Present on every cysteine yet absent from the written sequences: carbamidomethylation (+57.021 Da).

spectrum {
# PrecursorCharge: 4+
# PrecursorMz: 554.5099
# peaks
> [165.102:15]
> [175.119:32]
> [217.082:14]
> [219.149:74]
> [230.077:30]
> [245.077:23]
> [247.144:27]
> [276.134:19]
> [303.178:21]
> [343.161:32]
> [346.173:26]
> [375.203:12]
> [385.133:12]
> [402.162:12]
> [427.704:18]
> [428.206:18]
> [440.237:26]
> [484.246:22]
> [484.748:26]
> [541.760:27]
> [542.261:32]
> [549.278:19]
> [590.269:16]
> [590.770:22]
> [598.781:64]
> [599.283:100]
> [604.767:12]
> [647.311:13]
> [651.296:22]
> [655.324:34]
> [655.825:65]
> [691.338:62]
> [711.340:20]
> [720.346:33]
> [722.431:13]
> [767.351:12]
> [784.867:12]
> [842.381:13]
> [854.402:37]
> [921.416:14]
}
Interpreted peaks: 175.119 -> y1 | 217.082 -> int. TD | 219.149 -> a2 | 230.077 -> int. ND | 245.077 -> int. DE | 247.144 -> b2 | 276.134 -> int. FQ | 303.178 -> y2 | 343.161 -> int. LND | 346.173 -> y5²⁺ | 375.203 -> b3 | 402.162 -> int. QGTD | 427.704 -> y6²⁺ | 428.206 -> y6²⁺ isotope | 440.237 -> y3 | 484.246 -> y7²⁺ | 484.748 -> y7²⁺ isotope | 541.760 -> y8²⁺ | 542.261 -> y8²⁺ isotope | 590.269 -> y9-NH3²⁺ | 590.770 -> y9-NH3²⁺ isotope | 598.781 -> y9²⁺ | 655.324 -> y10²⁺ | 691.338 -> y5 | 854.402 -> y6
Likeliest peptide: VFQGTDEQ[Deamidated]LNDLYHNHQR (0.60); or VFQ[Deamidated]GTDEQLNDLYHNHQR (0.15); or VFQGTDEQLN[Deamidated]DLYHNHQR (0.15)
Observed mass: 2214.010 Da

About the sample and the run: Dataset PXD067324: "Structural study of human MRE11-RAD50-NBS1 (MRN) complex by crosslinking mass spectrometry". Sample: Homo sapiens. Digested with trypsin. Spectra from Orbitrap Exploris 480. These are deconvoluted peaks, so an ion of higher charge, the precursor included, can appear at its 1+ m/z.